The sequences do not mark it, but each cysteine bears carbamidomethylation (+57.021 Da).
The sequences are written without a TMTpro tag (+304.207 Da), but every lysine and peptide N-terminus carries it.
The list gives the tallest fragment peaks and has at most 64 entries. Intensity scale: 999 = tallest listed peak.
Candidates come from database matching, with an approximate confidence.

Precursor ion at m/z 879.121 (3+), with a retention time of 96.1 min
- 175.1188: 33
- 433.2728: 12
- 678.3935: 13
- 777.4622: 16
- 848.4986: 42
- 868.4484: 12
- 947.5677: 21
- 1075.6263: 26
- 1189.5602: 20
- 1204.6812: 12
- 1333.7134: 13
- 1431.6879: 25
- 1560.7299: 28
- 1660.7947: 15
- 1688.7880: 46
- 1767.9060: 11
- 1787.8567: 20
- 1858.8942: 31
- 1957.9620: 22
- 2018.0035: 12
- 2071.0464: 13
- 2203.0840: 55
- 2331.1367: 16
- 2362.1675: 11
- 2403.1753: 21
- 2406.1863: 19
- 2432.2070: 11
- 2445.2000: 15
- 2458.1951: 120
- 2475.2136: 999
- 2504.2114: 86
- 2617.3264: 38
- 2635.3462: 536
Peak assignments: no assignments
Possible identities: no confident match
Precursor neutral mass: 2634.341 Da

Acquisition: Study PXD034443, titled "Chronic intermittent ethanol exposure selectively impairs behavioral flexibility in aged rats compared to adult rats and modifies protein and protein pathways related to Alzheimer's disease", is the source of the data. Species: Rattus norvegicus. Sample conditions: material: hippocampus; time: aged (70 weeks old at start); tmt mix: ethanol gavage and water gavage rats; fraction: 2. Peptides were produced with trypsin as the protease. MS instrument: Q Exactive HF.